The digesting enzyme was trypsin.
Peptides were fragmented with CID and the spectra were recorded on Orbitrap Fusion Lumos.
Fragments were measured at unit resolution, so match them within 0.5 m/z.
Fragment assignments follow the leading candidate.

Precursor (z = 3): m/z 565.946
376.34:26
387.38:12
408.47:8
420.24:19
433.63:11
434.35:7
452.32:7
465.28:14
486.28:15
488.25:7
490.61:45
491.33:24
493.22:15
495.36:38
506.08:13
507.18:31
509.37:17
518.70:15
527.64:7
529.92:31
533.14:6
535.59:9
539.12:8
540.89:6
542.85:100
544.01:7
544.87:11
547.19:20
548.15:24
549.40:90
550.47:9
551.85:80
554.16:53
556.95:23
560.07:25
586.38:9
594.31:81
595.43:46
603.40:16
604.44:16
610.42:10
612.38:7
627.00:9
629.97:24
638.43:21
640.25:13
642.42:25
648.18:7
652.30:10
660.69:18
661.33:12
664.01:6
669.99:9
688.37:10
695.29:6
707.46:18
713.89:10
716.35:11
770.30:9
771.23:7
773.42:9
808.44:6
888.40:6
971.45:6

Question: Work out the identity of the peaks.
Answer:
y_3	420.24
b_7-H2O²⁺	486.28
b_7²⁺	495.36
y_4	507.18
y_9²⁺	527.64
b_8-H2O²⁺	542.85
b_8²⁺	551.85
precursor-H2O³⁺	560.07
b_9-H2O²⁺	586.38
y_5	594.31
b_10-H2O²⁺	629.97
b_4	642.42
y_6	707.46
b_5	773.42
y_7	808.44
b_6	888.40
b_7-H2O	971.45

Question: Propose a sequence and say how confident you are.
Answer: (tmt)-SDPLMDTLSSMNR (firm)

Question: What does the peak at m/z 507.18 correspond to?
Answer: The annotation at m/z 507.18 is y_4, which stands for the last 4 residues (SMNR), charge 1+.

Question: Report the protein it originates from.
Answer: Putative E3 ubiquitin-protein ligase UBR7 (UBR7, Q8N806), residues 354 to 366.